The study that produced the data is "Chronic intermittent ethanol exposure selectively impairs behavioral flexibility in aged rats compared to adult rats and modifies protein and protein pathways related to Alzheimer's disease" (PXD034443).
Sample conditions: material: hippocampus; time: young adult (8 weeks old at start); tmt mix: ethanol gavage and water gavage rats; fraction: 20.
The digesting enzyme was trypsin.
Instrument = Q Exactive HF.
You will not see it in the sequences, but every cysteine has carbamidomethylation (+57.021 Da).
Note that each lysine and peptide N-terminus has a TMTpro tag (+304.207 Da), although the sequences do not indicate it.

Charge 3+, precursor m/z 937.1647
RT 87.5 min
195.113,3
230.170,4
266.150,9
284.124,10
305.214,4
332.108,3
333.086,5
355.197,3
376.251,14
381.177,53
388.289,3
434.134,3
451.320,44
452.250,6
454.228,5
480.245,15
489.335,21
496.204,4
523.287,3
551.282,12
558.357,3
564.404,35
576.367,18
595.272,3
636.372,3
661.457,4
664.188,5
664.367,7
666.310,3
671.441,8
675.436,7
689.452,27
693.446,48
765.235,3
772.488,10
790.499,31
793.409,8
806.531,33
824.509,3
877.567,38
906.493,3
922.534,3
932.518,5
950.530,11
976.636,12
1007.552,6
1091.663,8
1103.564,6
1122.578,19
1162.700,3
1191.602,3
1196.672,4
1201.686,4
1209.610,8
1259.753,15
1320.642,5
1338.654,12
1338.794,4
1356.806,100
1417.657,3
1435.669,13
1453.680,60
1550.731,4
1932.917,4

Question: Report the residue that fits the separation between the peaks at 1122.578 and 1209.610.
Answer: With a residue mass of 87.032, serine (S) matches the gap of 87.032.

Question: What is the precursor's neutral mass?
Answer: 2808.472 Da, which is the difference m/z − 1.00728 multiplied by 3.

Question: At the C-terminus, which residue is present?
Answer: K, lysine.

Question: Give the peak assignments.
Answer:
| m/z | ion |
|---|---|
| 195.113 | int(PP) |
| 266.150 | int(PPA) |
| 284.124 | int(PAD) |
| 305.214 | tag ion |
| 332.108 | int(DSE) |
| 333.086 | int(CGD) |
| 376.251 | b1 |
| 381.177 | int(DPPA) |
| 434.134 | int(TCGD) |
| 451.320 | y1 |
| 454.228 | int(PADVA) |
| 480.245 | int(PPADV) |
| 489.335 | b2 |
| 551.282 | int(PPADVA) |
| 558.357 | b3-H2O |
| 564.404 | y2 |
| 576.367 | b3 |
| 661.457 | a4 |
| 671.441 | b4-H2O |
| 675.436 | y3-H2O |
| 689.452 | b4 |
| 693.446 | y3 |
| 772.488 | b5-H2O |
| 790.499 | b5 |
| 806.531 | y4 |
| 877.567 | y5 |
| 922.534 | a6 |
| 932.518 | b6-H2O |
| 950.530 | b6 |
| 976.636 | y6 |
| 1007.552 | b7 |
| 1091.663 | y7 |
| 1122.578 | b8 |
| 1162.700 | y8 |
| 1191.602 | b9-H2O |
| 1209.610 | b9 |
| 1259.753 | y9 |
| 1320.642 | b10-H2O |
| 1338.654 | b10 |
| 1338.794 | y10-H2O |
| 1356.806 | y10 |
| 1435.669 | b11-H2O |
| 1453.680 | b11 |
| 1550.731 | b12 |
| 1932.917 | b16 |

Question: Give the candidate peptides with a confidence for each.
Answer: AISLTCGDSEDPPADVAIELK
Probability: 99%

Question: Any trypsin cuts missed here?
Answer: Zero missed sites.

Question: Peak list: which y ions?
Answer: y1, y2, y3, y4, y5, y6, y7, y8, y9 and y10.

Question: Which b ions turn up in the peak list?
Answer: b1, b2, b3, b4, b5, b6, b7, b8, b9, b10, b11, b12 and b16.